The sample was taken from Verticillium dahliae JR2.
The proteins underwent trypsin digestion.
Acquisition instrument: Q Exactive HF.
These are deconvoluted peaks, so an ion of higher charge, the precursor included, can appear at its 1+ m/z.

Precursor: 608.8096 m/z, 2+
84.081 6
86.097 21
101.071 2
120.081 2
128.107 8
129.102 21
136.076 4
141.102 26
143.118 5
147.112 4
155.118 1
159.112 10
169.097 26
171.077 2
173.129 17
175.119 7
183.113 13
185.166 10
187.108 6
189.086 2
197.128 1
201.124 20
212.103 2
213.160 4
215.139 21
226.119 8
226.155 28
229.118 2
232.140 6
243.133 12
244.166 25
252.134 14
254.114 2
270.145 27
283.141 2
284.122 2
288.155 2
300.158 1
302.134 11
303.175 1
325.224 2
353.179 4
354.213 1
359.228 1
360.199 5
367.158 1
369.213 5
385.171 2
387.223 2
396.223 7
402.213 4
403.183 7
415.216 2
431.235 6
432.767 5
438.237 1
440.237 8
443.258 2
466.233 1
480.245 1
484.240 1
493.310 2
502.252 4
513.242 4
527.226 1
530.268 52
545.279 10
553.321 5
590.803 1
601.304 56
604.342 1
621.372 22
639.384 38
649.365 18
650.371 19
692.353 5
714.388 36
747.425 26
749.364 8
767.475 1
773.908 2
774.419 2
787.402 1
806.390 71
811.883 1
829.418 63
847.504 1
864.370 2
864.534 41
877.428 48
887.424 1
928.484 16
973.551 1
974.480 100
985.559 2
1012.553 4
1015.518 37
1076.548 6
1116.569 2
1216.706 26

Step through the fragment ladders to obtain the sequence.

The neutral mass is 1215.605 Da for the 2+ precursor at m/z 608.8096.

y series, read from the C-terminus, beginning at water plus a proton (19.018):
y1 175.119: +156.101 = R
y2 232.140: +57.021 = G
y3 360.199: +128.059 = Q
y4 431.235: +71.036 = A
y5 545.279: +114.044 = N
y6 692.353: +147.074 = F
y7 749.364: +57.011 = G
y8 806.390: +57.026 = G
y9 877.428: +71.038 = A
y10 974.480: +97.052 = P
What remains between the final y ion and the whole peptide (MH+)? 242.13 = a gap (could be E + L/I, or K + N, in either order)

The steps fix <242.13>PAGGFNAQGR, where a mass stands for residues that they leave open.

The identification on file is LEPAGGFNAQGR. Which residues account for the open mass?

242.13 = LE (calculated 242.127)
The peptide's calculated mass is 1215.600 Da.

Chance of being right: 0.99
Peak labels: y1 = 175.119, y2 = 232.140, y3 = 360.199, y4 = 431.235, y5 = 545.279, y6 = 692.353, y7 = 749.364, y8 = 806.390, y9 = 877.428, y10 = 974.480, b2 = 243.133, a2 = 215.139, internal-PAG = 226.119, internal-PAGG = 283.141, immonium L/I = 86.097, immonium Q = 101.071, immonium F = 120.081